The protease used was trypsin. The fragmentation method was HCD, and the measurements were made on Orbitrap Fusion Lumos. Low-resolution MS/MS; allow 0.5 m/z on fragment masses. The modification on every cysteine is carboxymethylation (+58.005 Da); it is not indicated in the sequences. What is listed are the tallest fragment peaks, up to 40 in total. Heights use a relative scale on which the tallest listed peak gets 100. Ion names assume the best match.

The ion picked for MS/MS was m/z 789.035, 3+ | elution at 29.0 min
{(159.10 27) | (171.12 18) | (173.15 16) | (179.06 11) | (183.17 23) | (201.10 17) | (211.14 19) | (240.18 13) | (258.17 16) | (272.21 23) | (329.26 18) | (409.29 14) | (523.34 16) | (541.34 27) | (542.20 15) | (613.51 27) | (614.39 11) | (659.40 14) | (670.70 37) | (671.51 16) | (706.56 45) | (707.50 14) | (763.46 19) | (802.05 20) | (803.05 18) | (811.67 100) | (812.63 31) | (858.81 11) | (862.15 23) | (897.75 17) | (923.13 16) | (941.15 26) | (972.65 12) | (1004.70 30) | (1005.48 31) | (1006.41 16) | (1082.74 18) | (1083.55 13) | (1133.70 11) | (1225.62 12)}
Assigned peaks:
173.15: a2
183.17: b2-H2O
201.10: b2
240.18: b3-H2O
258.17: b3
329.26: a4
802.05: y15++
858.81: y16++
923.13: y17++
1004.70: y18++
1005.48: y10
1006.41: y10 M+1
1082.74: y20++
Likeliest peptide: VTGVYELSLCHVADAGSPGM(ox)QR with an M+1 precursor, 50%; VTGVYELSLCHVADAGSPGM(ox)Q(deam)R, 30%; VTGVYELSLCHVADAGSP(ox)GMQR with an M+1 precursor, 5%
From protein: Kinesin-like protein KIF1A (Kif1a, P33173)
Position in protein: 1326-1347
Protein's organism: Mus musculus